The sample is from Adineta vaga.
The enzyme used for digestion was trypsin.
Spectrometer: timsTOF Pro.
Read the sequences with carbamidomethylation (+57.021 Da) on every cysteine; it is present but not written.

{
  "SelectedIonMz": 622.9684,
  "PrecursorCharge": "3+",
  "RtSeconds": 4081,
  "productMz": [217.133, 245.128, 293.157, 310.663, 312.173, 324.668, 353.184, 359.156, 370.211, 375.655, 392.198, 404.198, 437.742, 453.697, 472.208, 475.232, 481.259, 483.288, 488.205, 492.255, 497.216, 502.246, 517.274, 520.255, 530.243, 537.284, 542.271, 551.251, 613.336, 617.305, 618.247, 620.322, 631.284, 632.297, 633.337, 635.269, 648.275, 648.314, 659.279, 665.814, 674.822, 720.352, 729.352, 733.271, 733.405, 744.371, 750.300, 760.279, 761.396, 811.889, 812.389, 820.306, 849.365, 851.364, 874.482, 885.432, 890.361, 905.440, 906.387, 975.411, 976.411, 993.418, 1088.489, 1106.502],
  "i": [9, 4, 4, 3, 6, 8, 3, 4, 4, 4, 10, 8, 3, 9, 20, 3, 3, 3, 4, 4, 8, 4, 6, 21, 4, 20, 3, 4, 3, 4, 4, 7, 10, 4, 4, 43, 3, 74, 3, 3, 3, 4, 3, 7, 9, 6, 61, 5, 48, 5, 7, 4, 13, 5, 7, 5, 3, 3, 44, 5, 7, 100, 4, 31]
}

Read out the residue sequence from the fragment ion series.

Charge 3+ and m/z 622.9684 put the neutral mass of the precursor at 1865.883 Da.

y-ion series, C-terminus onward, starting at 19.018 (water plus a proton):
y2 312.173: +293.155 = tentatively H + R, order unknown
y3 472.208: +160.035 = C(+57.02)
y4 635.269: +163.061 = Y
y5 750.300: +115.031 = D
y6 849.365: +99.065 = V
y7 906.387: +57.022 = G
y8 993.418: +87.031 = S
y9 1106.502: +113.084 = L/I
MH+ - last y ion: 760.39 = residues left unassigned

Starting from a proton (1.007), the b series reads from the N-terminus:
b2 245.128: +244.121 = tentatively F + P, or L/I + M, order unknown
b3 392.198: +147.070 = F
b4 520.255: +128.057 = Q
b5 648.314: +128.059 = Q
b6 761.396: +113.082 = L/I
b7 874.482: +113.086 = L/I

That gives [244.121 Da]FQQLLSGVDYC[293.155 Da]; these steps do not settle the rest. L = Leu or Ile.

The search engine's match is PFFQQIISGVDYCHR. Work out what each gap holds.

PF weighs 244.121, for the gap of 244.121.
HR weighs 293.160, for the gap of 293.155.
Whole peptide: calculated 1865.888 Da, measured 1865.883.

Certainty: very strong
Ion assignments: a2 217.133; b2 245.128; y2 312.173; int(SGVD) 359.156; int(QQI) 370.211; y5²⁺ 375.655; b3 392.198; y7²⁺ 453.697; y3 472.208; y8-H2O²⁺ 488.205; y8²⁺ 497.216; b4-H2O 502.246; int(FQQI) 517.274; b4 520.255; y4-NH3 618.247; a5 620.322; b5-NH3 631.284; y4 635.269; b5 648.314; y11-NH3²⁺ 665.814; y12-H2O²⁺ 729.352; y5-NH3 733.271; a6 733.405; b6-NH3 744.371; y5 750.300; b6 761.396; y13²⁺ 811.889; y13²⁺ isotope 812.389; y6 849.365; b7 874.482; y14²⁺ 885.432; y7 906.387; y8-H2O 975.411; y8 993.418; y9-H2O 1088.489; y9 1106.502